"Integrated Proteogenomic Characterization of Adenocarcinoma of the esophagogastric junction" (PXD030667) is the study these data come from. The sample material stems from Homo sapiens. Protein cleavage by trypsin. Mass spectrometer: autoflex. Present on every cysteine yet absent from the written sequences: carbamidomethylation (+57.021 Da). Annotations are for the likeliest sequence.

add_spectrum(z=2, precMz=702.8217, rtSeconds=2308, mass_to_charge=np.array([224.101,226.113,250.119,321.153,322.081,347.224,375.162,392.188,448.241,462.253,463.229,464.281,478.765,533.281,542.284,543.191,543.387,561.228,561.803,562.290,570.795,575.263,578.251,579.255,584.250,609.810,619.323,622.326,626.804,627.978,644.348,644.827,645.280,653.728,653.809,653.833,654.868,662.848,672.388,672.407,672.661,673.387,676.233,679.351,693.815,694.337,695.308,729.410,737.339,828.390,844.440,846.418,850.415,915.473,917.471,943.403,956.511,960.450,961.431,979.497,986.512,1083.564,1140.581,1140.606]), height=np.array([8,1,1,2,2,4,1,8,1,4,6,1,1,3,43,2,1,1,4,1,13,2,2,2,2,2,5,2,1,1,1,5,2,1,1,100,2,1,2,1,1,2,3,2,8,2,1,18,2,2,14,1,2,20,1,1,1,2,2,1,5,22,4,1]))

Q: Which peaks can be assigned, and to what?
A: b3-H3PO4+ 224.101; b4-H3PO4+ 321.153; b3+ 322.081; y3+ 347.224; b5-H3PO4+ 392.188; y4+ 462.253; b6-H3PO4+ 463.229; y11-H2O++ 533.281; y11++ 542.284; b6-H2O+ 543.191; y12-NH3++ 562.290; y12++ 570.795; b7-H3PO4+ 578.251; y13++ 619.323; p-H3PO4++ 653.833; y6+ 672.388; b7+ 676.233; p-H2O++ 693.815; y7+ 729.410; y8+ 844.440; y9+ 915.473; b11-H3PO4+ 960.450; y10+ 986.512; y11+ 1083.564; y12+ 1140.581

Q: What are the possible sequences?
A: S[+79.9663]PGPAADGPIDLSK
How sure: 0.99

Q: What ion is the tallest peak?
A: The ion p-H3PO4++ accounts for m/z 653.833: the whole peptide after loss of phosphoric acid.

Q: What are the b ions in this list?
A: b3 and b7.

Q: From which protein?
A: Zinc finger protein ZFPM1 (ZFPM1, Q8IX07), residues 786 to 799.

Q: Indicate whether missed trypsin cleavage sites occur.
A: No site was missed.